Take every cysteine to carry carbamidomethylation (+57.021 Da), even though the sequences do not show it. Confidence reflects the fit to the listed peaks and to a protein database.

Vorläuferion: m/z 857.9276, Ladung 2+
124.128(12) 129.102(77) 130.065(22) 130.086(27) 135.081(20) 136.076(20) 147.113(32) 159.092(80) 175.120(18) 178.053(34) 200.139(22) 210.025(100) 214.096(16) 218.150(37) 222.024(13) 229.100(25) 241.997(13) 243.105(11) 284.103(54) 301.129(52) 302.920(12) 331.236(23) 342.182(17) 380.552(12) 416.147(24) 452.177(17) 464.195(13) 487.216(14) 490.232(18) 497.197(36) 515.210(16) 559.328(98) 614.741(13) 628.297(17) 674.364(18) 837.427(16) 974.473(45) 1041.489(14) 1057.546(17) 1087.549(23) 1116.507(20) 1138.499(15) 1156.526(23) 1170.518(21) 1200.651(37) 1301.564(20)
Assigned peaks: 147.11 -> y1 +K | 218.15 -> y2 +A | 331.24 -> y3 +L | 559.33 -> y5 +PM | 674.36 -> y6 +D | 837.43 -> y7 +Y | 974.47 -> y8 +H | 1087.55 -> y9 +I | 1200.65 -> y10 +L | 416.15 -> b4 | 515.21 -> b5 +V | 628.30 -> b6 +L | 1041.49 -> b9 +IHY | 1156.53 -> b10 +D | 129.10 -> y1-H2O | 130.09 -> y1-NH3 | 200.14 -> y2-H2O | 497.20 -> b5-H2O | 1138.50 -> b10-H2O | 487.22 -> a5 | 229.10 -> int PM | 301.13 -> int HY | 342.18 -> int PML | 136.08 -> imm(Y)
Interpretation: EGDNVLIHYDPMLAK - 0.99
Molecular formula: C76H119N19O24S | Neutral mass: 1713.841 Da

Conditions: The study covers Leishmania tarentolae and Trypanosoma cruzi cruzi. Protease used: trypsin. Fragmentation was carried out by HCD, with Q Exactive as the instrument.